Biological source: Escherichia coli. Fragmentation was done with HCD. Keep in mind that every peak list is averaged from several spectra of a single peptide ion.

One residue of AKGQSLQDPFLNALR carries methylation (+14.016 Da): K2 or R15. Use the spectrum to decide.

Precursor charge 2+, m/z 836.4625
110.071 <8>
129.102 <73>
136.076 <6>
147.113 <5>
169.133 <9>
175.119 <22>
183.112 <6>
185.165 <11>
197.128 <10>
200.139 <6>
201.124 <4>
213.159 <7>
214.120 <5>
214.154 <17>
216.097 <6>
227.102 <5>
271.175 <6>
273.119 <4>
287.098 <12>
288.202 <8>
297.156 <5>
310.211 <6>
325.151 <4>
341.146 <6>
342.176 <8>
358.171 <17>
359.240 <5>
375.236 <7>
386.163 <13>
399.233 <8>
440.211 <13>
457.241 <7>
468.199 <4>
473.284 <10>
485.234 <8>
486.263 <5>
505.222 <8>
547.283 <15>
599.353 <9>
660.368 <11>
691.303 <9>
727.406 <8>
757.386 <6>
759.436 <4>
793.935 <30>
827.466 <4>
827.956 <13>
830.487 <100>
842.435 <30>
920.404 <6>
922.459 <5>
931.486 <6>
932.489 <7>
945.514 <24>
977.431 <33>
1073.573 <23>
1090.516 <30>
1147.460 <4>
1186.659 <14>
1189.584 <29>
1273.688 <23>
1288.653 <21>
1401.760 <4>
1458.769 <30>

The ions y7 at 830.487, b8 at 842.435 and y13 at 1458.769 fit K2 and not R15. AK[Methyl]GQSLQDPFLNALR, with K2 as the site.

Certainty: near certain
Annotation: 830.487 [y7] | 1458.769 [y13] | 842.435 [b8] | 945.514 [y8] | 1073.573 [y9] | 1273.688 [y11] | 175.119 [y1] | 214.154 [b2] | 1186.659 [y10] | 827.956 [parent-NH3²⁺] | 197.128 [b2-NH3] | 473.284 [y4] | 599.353 [b6] | 727.406 [b7] | 399.233 [b4] | 288.202 [y2] | 457.241 [int QSLQ] | 341.146 [int QDP] | 200.139 [int K[Methyl]G] | 216.097 [int QS] | 183.112 [int SL-H2O] | 271.175 [b3] | 486.263 [b5] | 922.459 [b9-NH3] | 359.240 [y3] | 273.119 [int GQS] | 201.124 [int SL] | 1401.760 [y12] | 827.466 [parent-H2O²⁺]